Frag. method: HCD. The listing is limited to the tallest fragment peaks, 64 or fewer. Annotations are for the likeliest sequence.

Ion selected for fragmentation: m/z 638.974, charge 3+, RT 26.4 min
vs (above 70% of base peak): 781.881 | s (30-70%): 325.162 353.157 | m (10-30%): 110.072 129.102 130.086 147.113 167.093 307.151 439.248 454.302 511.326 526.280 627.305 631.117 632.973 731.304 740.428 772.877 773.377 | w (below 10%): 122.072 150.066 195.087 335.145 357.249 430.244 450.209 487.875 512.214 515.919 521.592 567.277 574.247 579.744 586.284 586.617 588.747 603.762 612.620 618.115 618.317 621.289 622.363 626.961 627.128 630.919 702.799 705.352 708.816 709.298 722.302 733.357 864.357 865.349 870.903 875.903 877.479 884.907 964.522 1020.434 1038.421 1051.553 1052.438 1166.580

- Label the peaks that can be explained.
  147.113: y1 +K, 357.249: y3 +PL, 454.302: y4 +P, 511.326: y5 +G, 740.428: y7 +TQ, 439.248: y8^2+ +H, 964.522: y9 +S, 1051.553: y10 +S, 526.280: y10^2+, 1166.580: y11 +D, 733.357: y14^2+ +GNQ, 781.881: y15^2+ +P, 567.277: y16^3+ +H, 586.284: y17^3+ +G, 353.157: b4, 450.209: b5 +P, 864.357: b9, 1038.421: b11 +SS, 702.799: b14^2+ +HTQ, 731.304: b15^2+ +G, 884.907: b18^2+ +PPL, 129.102: y1-H2O, 130.086: y1-NH3, 430.244: y8-H2O^2+, 772.877: y15-H2O^2+, 335.145: b4-H2O, 722.302: b15-H2O^2+, 875.903: b18-H2O^2+, 325.162: a4, 632.973: precursor-H2O^3+, 167.093: GH-CO internal, 195.087: GH internal, 110.072: Imm-H, 773.377: y15-H2O^2+ iso1

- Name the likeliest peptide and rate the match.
  GTGHPGNQDSSHTQGPPLK (99%)